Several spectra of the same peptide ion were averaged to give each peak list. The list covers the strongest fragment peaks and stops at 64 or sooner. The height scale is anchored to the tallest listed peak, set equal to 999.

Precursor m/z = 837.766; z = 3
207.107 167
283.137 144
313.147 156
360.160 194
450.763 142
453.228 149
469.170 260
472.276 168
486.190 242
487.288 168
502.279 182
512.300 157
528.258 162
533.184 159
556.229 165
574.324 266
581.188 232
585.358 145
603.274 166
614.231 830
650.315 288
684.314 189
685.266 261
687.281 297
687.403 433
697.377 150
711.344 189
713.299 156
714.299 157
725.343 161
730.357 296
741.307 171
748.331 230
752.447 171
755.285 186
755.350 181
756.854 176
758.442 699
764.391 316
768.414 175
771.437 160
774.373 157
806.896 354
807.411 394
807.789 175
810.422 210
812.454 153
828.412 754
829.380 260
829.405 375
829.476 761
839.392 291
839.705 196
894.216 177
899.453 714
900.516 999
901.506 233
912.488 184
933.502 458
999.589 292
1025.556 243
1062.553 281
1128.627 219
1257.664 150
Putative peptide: VASN[Deamidated]GLWVAPGNSEEVAAALSQALR
Certainty: 90%
Other contenders: n/a
Modifications: deamidation on N4
Molecular formula: C109H175N31O37
Monoisotopic mass: 2510.2765 Da
Matched intensity: 48%
Cleavages seen: 11 of 24
Residues whose order the peaks leave open: V1-V8, P10-S13, Q22-R25
What each peak is:
- 487.288: y4
- 574.324: y5
- 687.403: y6
- 758.442: y7
- 829.476: y8
- 900.516: y9
- 450.763: y9++
- 999.589: y10
- 1128.627: y11
- 1257.664: y12
- 806.896: y16++
- 828.412: b8
- 899.453: b9
- 812.454: y8-NH3
- 711.344: b7-H2O
- 810.422: b8-H2O
- 614.231: internal PGNSEE
- 807.411: y16++ 13C
- 829.405: b8 13C
- 901.506: y9 13C

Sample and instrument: The sample analysed here came from Zea mays. The peptide ions were fragmented by CID.